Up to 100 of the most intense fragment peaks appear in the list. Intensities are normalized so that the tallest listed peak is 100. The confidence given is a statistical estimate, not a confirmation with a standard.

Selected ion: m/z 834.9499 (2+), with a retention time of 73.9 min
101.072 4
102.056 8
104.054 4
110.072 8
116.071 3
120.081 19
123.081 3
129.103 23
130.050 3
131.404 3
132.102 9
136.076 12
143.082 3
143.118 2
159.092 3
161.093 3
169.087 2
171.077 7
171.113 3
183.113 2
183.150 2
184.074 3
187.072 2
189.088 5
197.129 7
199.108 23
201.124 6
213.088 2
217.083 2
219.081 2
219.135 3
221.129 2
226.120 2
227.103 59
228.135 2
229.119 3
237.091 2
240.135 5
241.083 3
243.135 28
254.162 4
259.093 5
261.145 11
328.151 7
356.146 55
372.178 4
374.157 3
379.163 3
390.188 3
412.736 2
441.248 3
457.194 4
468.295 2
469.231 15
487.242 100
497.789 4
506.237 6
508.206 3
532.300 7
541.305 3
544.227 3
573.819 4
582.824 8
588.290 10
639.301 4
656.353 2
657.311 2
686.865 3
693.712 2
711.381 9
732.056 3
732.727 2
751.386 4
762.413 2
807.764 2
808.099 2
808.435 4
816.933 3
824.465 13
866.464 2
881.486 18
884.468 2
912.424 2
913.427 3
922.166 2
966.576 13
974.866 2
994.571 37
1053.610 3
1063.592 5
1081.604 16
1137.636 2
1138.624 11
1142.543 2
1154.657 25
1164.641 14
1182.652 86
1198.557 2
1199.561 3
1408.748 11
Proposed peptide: RPTLNELGISTPEEL
Confidence in the match: very strong
Calculated mass: 1667.8730 Da; Precursor mass error: +7.3 ppm; Matched intensity: 75%; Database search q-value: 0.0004; Source protein: Cytochrome c oxidase subunit 5A, mitochondrial (Cox5a, P12787); Position in protein: 127-141
Fragment assignments:
* 102.056 = immonium E
* 132.102 = y1+
* 143.118 = int(LG-CO)
* 161.093 = int(ST-CO)
* 171.077 = int(ST-H2O)
* 171.113 = int(LG)
* 183.113 = int(IS-H2O)
* 189.088 = int(ST)
* 199.108 = int(PT)
* 201.124 = int(IS)
* 227.103 = int(PE)
* 228.135 = int(LN)
* 241.083 = int(EE-H2O)
* 243.135 = y2-H2O+
* 254.162 = b2+
* 259.093 = int(EE)
* 261.145 = y2+
* 328.151 = int(TPE)
* 356.146 = int(PEE)
* 372.178 = y3-H2O+
* 390.188 = y3+
* 412.736 = b7++
* 441.248 = b8++
* 457.194 = int(TPEE)
* 468.295 = b4+
* 469.231 = y4-H2O+
* 487.242 = y4+
* 497.789 = b9++
* 532.300 = b10-H2O++
* 541.305 = b10++
* 582.824 = b11-H2O++
* 588.290 = y5+
* 657.311 = y6-H2O+
* 711.381 = b6+
* 824.465 = b7+
* 881.486 = b8+
* 966.576 = a9+
* 994.571 = b9+
* 1053.610 = a10+
* 1063.592 = b10-H2O+
* 1081.604 = b10+
* 1154.657 = a11+
* 1164.641 = b11-H2O+
* 1182.652 = b11+
* 1408.748 = b13+

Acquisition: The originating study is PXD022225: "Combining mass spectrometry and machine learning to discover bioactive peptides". Material from Mus musculus was analysed. Sample conditions: material: brain; strain: C57BL/KS; genotype: Lepr db/+; health: lean control; time: age 15 weeks. The peptides were not produced by a protease digestion step. The data were collected using HCD fragmentation.